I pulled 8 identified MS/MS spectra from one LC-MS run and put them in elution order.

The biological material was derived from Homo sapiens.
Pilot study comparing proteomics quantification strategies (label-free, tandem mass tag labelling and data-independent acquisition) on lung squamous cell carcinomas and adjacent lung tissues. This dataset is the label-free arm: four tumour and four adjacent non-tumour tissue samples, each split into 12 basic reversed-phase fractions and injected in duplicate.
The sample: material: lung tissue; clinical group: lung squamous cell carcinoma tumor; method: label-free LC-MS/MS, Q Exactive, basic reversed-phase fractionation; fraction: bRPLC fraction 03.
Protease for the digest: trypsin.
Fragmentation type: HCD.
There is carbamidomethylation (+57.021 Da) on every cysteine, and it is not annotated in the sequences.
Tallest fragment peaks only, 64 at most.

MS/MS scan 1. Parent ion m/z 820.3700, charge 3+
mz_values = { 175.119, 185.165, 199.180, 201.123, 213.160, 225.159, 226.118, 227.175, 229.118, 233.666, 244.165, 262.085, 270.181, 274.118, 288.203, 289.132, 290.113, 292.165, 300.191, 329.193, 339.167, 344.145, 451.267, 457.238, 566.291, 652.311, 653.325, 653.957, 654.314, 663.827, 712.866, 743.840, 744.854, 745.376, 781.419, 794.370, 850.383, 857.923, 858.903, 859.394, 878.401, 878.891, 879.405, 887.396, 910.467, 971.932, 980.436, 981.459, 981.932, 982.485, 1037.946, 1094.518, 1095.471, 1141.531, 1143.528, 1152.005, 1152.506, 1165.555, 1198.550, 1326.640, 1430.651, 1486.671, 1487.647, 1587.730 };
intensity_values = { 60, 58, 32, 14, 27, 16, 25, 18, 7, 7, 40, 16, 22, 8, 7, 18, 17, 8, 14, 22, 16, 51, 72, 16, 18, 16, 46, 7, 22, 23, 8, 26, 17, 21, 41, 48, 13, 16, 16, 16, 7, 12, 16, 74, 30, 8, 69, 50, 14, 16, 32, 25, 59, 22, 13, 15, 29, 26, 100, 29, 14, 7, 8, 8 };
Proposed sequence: (+43.01)-ILDDWGETCKGCAEKSDYIR, probability 99%
Fragment assignments:
| m/z | ion |
|---|---|
| 1198.550 | y10 |
| 887.396 | y15^2+ |
| 451.267 | y3 |
| 980.436 | y16^2+ |
| 175.119 | y1 |
| 1095.471 | y18^2+ |
| 344.145 | internal LDD |
| 794.370 | y13^2+ |
| 653.325 | y5 |
| 781.419 | y6 |
| 1037.946 | y17^2+ |
| 910.467 | y7 |
| 1152.506 | y19^2+ iso1 |
| 1326.640 | y11 |
| 743.840 | y12^2+ |
| 663.827 | y11^2+ |
| 1141.531 | y9 |
| 270.181 | b2 |
| 566.291 | y4 |
| 289.132 | internal CK |
| 262.085 | internal TC |
| 1152.005 | y19^2+ |
| 201.123 | internal LD-CO |
| 850.383 | y14-NH3^2+ |
| 878.891 | y15-NH3^2+ |
| 1587.730 | y13 |
| 971.932 | y16-NH3^2+ |
| 229.118 | internal LD |
| 288.203 | y2 |
| 878.401 | y15-H2O^2+ |
| 1486.671 | y12 |

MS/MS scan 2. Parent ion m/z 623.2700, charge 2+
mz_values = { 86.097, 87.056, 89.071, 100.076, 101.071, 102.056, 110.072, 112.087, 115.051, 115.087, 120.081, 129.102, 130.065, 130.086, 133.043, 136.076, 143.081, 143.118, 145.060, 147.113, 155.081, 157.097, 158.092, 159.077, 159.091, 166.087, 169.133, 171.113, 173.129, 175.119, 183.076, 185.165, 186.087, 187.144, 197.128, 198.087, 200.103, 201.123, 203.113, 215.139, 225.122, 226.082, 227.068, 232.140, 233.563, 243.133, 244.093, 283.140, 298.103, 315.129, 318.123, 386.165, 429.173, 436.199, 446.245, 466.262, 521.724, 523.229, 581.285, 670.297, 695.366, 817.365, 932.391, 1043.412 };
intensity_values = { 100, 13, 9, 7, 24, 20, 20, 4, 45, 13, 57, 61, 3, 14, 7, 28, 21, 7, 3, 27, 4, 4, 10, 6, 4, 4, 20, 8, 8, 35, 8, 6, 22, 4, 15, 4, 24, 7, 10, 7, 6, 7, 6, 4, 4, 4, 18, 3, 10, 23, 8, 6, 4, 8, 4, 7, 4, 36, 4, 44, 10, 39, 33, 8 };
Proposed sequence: (+43.01)-AAQDFFSTCR, probability 99%
Fragment assignments:
| m/z | ion |
|---|---|
| 120.081 | F immonium |
| 115.051 | b1 |
| 670.297 | y5 |
| 817.365 | y6 |
| 523.229 | y4 |
| 175.119 | y1 |
| 932.391 | y7 |
| 101.071 | Q immonium |
| 315.129 | internal AQD |
| 186.087 | b2 |
| 87.056 | a1 |
| 158.092 | a2 |
| 318.123 | y2-NH3 |
| 436.199 | y3 |
| 133.043 | C(cam) immonium |
| 521.724 | y8-H2O^2+ |
| 429.173 | b4 |
| 112.087 | R-NH3 immonium |

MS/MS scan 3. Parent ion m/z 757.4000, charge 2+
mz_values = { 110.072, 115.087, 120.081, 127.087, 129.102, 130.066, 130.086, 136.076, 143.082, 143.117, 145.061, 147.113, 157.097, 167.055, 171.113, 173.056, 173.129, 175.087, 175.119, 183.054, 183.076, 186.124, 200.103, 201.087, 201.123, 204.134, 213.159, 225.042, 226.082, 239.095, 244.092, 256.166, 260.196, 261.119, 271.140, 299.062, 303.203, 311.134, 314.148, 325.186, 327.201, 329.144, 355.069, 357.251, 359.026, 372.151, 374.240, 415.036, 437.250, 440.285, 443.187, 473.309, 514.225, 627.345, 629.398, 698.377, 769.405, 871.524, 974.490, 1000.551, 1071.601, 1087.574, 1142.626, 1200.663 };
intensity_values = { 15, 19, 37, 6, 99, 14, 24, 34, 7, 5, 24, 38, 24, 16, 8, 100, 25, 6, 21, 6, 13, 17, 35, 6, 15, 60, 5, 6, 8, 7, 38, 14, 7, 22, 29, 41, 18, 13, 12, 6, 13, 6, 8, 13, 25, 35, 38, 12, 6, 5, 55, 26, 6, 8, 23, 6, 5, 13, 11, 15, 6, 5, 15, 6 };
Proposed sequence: (+43.01)-EAQAAEELGVVAVGK, probability 99%
Fragment assignments:
| m/z | ion |
|---|---|
| 173.056 | b1 |
| 129.102 | y1-H2O |
| 204.134 | y2 |
| 443.187 | b4 |
| 244.092 | b2 |
| 147.113 | y1 |
| 374.240 | y4 |
| 200.103 | internal AQ |
| 372.151 | b3 |
| 271.140 | internal AQA |
| 473.309 | y5 |
| 157.097 | internal GV |
| 145.061 | a1 |
| 130.086 | y1-NH3 |
| 629.398 | y7 |
| 115.087 | internal AA-CO |
| 303.203 | y3 |
| 186.124 | y2-H2O |
| 256.166 | internal GVV |
| 183.076 | internal AE-H2O |
| 327.201 | internal GVVA |
| 871.524 | y9 |
| 226.082 | b2-H2O |
| 627.345 | y13-NH3^2+ |
| 171.113 | internal LG |
| 143.082 | internal AA |
| 514.225 | b5 |
| 1071.601 | y11 |
| 201.087 | internal AE |
| 143.117 | internal LG-CO |

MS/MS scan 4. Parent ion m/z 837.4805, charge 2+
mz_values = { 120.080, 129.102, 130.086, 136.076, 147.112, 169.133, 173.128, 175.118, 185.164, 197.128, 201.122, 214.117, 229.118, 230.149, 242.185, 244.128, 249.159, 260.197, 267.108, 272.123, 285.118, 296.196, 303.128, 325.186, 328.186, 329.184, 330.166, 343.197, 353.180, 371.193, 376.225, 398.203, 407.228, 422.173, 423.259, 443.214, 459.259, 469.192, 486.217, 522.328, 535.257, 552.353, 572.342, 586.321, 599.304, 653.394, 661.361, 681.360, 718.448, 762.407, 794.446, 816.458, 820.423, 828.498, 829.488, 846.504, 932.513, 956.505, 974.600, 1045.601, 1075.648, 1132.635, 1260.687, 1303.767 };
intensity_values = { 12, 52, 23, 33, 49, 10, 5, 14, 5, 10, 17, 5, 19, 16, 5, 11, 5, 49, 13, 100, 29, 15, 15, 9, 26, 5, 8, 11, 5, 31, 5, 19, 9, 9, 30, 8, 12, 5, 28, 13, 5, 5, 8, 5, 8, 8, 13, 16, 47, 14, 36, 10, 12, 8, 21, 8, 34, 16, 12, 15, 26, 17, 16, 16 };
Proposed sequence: (+43.01)-DLVDITKQPVVYLK, probability 99%
Fragment assignments:
| m/z | ion |
|---|---|
| 272.123 | b2 |
| 129.102 | y1-H2O |
| 147.112 | y1 |
| 260.197 | y2 |
| 718.448 | y6 |
| 136.076 | Y immonium |
| 371.193 | b3 |
| 423.259 | y3 |
| 486.217 | b4 |
| 1075.648 | y9 |
| 328.186 | internal LVD |
| 130.086 | y1-NH3 |
| 829.488 | y7-NH3 |
| 229.118 | internal DI |
| 201.122 | internal DI-CO |
| 1303.767 | y11 |
| 956.505 | b8 |
| 230.149 | internal TK |
| 296.196 | internal PVV |
| 522.328 | y4 |
| 459.259 | internal PVVY |
| 974.600 | y8 |
| 244.128 | a2 |
| 343.197 | a3 |
| 169.133 | internal PV-CO |
| 197.128 | internal PV |
| 325.186 | internal QPV |
| 599.304 | b5 |
| 846.504 | y7 |
| 330.166 | internal DIT |
| 572.342 | internal PVVYL |
| 353.180 | b3-H2O |
| 242.185 | y2-H2O |
| 376.225 | internal VYL |

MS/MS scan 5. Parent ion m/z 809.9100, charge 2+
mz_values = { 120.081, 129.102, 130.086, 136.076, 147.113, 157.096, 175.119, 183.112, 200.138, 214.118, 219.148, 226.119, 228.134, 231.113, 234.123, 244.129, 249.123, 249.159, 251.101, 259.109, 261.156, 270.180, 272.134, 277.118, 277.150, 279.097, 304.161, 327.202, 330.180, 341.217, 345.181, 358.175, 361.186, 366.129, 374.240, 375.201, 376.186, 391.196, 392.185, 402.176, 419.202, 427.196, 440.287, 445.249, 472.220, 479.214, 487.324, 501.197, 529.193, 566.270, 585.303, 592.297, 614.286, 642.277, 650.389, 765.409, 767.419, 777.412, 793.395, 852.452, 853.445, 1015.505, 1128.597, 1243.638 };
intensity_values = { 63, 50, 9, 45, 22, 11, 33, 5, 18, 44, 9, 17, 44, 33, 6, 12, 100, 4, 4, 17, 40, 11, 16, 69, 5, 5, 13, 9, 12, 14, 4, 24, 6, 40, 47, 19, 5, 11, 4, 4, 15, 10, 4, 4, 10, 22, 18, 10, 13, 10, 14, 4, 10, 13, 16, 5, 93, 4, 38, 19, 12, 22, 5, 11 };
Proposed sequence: EFVNLYSDYILNK at M+1, probability 90%
Fragment assignments:
| m/z | ion |
|---|---|
| 249.123 | a2 |
| 277.118 | b2 |
| 120.081 | F immonium |
| 129.102 | y1-H2O |
| 374.240 | y3 |
| 136.076 | Y immonium |
| 214.118 | internal VN |
| 228.134 | internal NL |
| 261.156 | y2 |
| 366.129 | internal YSD |
| 358.175 | b3-H2O |
| 479.214 | internal LYSD |
| 1015.505 | y8 |
| 147.113 | y1 |
| 852.452 | y7 |
| 200.138 | internal NL-CO |
| 487.324 | y4 |
| 259.109 | b2-H2O |
| 650.389 | y5 |
| 585.303 | b5-H2O |
| 341.217 | internal ILN |
| 529.193 | internal YSDY |
| 244.129 | y2-NH3 |
| 391.196 | internal NLY |
| 472.220 | b4-H2O |
| 130.086 | y1-NH3 |
| 327.202 | internal VNL |
| 361.186 | internal FVN |
| 376.186 | b3 |
| 1128.597 | y9 |
| 765.409 | y6 |
| 279.097 | internal DY |
| 251.101 | internal YS |
| 392.185 | internal DYI |

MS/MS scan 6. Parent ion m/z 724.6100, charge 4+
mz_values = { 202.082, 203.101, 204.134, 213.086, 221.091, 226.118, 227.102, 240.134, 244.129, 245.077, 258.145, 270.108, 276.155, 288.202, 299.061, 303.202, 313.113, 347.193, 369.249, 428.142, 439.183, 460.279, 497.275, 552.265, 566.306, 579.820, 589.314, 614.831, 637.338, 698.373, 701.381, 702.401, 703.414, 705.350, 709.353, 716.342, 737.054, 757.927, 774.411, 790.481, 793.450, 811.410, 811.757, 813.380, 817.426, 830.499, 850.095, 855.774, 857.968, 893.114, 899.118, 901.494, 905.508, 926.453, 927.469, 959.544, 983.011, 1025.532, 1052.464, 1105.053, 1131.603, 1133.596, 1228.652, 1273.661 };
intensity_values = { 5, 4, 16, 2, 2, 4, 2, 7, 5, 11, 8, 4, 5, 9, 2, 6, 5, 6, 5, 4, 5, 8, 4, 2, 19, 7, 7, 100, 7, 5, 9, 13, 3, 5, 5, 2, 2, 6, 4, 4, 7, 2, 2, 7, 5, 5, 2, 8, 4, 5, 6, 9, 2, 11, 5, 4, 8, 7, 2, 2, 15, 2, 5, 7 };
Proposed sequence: (+43.01)-GTEDELDKYSEALKDAQEKLELAEK, probability 99%
Fragment assignments:
| m/z | ion |
|---|---|
| 702.401 | y6 |
| 901.494 | y16^2+ |
| 701.381 | y12^2+ |
| 855.774 | y22^3+ |
| 258.145 | y2-H2O |
| 460.279 | y4 |
| 983.011 | y17^2+ |
| 579.820 | y10^2+ |
| 1273.661 | y11 |
| 589.314 | y5 |
| 637.338 | y11^2+ |
| 793.450 | y14^2+ |
| 347.193 | y3 |
| 757.927 | y13^2+ |
| 698.373 | y18^3+ |
| 313.113 | b3-H2O |
| 202.082 | b2 |
| 830.499 | y7 |
| 276.155 | y2 |
| 817.426 | y21^3+ |
| 857.968 | y15^2+ |
| 428.142 | b4-H2O |
| 959.544 | y8 |
| 774.411 | y20^3+ |

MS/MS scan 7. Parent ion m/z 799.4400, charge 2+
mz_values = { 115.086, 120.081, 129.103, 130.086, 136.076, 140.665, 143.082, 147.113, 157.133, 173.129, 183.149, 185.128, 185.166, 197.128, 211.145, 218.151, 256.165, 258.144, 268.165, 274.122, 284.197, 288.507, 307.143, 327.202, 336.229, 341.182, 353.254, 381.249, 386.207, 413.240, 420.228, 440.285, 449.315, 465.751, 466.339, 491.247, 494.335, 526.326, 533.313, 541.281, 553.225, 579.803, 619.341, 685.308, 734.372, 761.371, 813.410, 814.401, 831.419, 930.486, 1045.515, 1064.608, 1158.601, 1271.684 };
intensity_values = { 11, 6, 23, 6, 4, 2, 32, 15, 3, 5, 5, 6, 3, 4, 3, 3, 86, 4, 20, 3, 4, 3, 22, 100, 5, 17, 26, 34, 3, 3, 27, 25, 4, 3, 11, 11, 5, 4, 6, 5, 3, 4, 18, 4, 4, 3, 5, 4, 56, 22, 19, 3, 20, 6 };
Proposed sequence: (+43.01)-VLALLDVPDKSQEK, probability 99%
Fragment assignments:
| m/z | ion |
|---|---|
| 327.202 | b3 |
| 256.165 | b2 |
| 831.419 | y7 |
| 143.082 | b1 |
| 440.285 | b4 |
| 129.103 | y1-H2O |
| 930.486 | y8 |
| 1158.601 | y10 |
| 1045.515 | y9 |
| 619.341 | y5 |
| 341.182 | internal PDK |
| 147.113 | y1 |
| 491.247 | y4 |
| 115.086 | a1 |
| 185.128 | internal LA |
| 130.086 | y1-NH3 |
| 1271.684 | y11 |
| 813.410 | y7-H2O |
| 579.803 | y10^2+ |
| 258.144 | y2-H2O |
| 814.401 | y7-NH3 |
| 197.128 | internal VP |
| 734.372 | y6 |
| 465.751 | y8^2+ |
| 157.133 | internal LA-CO |
| 386.207 | y3-H2O |
| 413.240 | internal ALLD |

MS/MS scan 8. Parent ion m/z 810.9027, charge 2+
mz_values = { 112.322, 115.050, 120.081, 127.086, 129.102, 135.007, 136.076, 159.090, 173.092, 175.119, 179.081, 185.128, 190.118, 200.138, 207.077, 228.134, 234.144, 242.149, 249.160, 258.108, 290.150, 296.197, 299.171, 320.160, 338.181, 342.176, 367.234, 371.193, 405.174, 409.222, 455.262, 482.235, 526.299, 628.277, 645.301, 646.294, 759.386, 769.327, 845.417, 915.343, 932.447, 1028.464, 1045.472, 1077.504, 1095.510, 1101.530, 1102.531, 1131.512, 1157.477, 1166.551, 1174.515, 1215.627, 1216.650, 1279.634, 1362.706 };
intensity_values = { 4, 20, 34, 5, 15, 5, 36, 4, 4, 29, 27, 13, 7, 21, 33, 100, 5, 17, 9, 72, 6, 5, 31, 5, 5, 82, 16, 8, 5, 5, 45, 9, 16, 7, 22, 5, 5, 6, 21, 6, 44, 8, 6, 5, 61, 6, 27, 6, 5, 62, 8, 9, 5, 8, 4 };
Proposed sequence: (+43.01)-ALNLAYSSIYGSYR, probability 99%
Fragment assignments:
| m/z | ion |
|---|---|
| 228.134 | b2 |
| 342.176 | b3 |
| 1166.551 | y10 |
| 1095.510 | y9 |
| 455.262 | b4 |
| 932.447 | y8 |
| 136.076 | Y immonium |
| 299.171 | internal NLA |
| 175.119 | y1 |
| 645.301 | y5 |
| 845.417 | y7 |
| 200.138 | a2 |
| 115.050 | b1 |
| 526.299 | b5 |
| 185.128 | internal LA |
| 482.235 | y4 |
| 1279.634 | y11 |
| 628.277 | y5-NH3 |
| 338.181 | y2 |
| 1077.504 | y9-H2O |